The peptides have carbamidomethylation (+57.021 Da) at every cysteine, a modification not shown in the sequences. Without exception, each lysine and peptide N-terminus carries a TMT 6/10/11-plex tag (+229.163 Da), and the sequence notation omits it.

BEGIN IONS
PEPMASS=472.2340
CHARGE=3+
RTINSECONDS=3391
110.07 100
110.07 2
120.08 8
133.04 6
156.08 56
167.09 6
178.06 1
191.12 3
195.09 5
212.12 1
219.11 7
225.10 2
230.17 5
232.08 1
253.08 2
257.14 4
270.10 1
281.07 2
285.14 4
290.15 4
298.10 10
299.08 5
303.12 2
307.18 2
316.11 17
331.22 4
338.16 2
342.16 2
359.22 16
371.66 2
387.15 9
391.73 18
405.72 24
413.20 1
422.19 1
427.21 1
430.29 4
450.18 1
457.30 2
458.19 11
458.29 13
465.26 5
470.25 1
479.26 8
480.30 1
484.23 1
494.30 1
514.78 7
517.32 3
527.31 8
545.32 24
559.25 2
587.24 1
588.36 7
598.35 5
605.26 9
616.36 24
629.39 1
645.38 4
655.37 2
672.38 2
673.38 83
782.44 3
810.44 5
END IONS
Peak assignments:
156.08: y(1)
316.11: y(2)
387.15: y(3)
458.19: y(4)
605.26: y(5)
371.66: y(6)^2
359.22: b(1)
458.29: b(2)
545.32: b(3)
616.36: b(4)
673.38: b(5)
810.44: b(6)
405.72: b(6)^2
479.26: b(7)^2
514.78: b(8)^2
298.10: y(2)-H2O
527.31: b(3)-H2O
598.35: b(4)-H2O
655.37: b(5)-H2O
470.25: b(7)-H2O^2
331.22: a(1)
430.29: a(2)
517.32: a(3)
588.36: a(4)
645.38: a(5)
782.44: a(6)
167.09: int. GH-CO
191.12: int. FA-CO
195.09: int. GH
219.11: int. FA
232.08: int. AC
257.14: int. HF-CO
285.14: int. HF
290.15: int. FAA
303.12: int. AAC
342.16: int. GHF
413.20: int. AGHF
427.21: int. HFAA
450.18: int. FAAC
110.07: imm H
120.08: imm F
133.04: imm C(cam)
230.17: intact tag
Interpretation: EVSAGHFAACH
Match confidence: 0.99
Also possible: none
Monoisotopic mass: 1413.6662 Da
Precursor error: +9.8 ppm
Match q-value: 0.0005
Protein match: Oligopeptide/dipeptide ABC transporter, ATPase subunit (Dhaf_3017, B8FZX9)
Location: 310-320
Organism: Desulfitobacterium hafniense
Neutral mass: 1413.680 Da
Termini: one end was not made by the enzyme
Order taken from the database: none

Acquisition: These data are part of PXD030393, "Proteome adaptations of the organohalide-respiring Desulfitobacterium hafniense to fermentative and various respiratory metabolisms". Sample organism: Desulfitobacterium hafniense DCB-2. Sample conditions: strain: DCB-2; material: cells; extract: OFF-Gel peptide fraction; fraction: 08. The proteins were cleaved with trypsin. How were the spectra acquired? On Orbitrap Fusion Lumos, using HCD.